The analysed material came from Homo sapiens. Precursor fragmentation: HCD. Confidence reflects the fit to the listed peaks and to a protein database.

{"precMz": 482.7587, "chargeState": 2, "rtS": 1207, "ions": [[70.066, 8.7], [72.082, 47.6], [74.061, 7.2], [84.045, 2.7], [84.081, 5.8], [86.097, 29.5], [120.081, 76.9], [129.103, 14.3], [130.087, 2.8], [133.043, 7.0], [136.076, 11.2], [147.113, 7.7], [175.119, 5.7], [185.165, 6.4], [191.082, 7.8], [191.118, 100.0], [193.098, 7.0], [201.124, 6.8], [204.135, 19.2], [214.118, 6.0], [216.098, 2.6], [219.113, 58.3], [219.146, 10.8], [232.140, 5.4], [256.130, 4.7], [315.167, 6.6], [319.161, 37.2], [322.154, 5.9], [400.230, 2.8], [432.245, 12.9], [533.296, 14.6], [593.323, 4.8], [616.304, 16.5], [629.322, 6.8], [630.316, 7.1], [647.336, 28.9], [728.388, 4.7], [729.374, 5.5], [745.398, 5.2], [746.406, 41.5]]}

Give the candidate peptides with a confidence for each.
{"AFVNTLN[+0.9840]GK": 0.99}

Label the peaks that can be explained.
m/z 191.118: a2+
m/z 120.081: imm. F
m/z 219.113: b2+
m/z 72.082: imm. V
m/z 746.406: y7+
m/z 319.161: y3+
m/z 86.097: imm. L/I
m/z 647.336: y6+
m/z 204.135: y2+
m/z 533.296: y5+
m/z 129.103: y1-H2O+
m/z 432.245: y4+
m/z 147.113: y1+
m/z 74.061: imm. T
m/z 630.316: y6-NH3+
m/z 315.167: y6-H2O++
m/z 214.118: VN internal
m/z 84.081: imm. K-NH3
m/z 729.374: y7-NH3+
m/z 728.388: y7-H2O+
m/z 130.087: y1-NH3+
m/z 216.098: NT internal

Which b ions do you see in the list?
b2.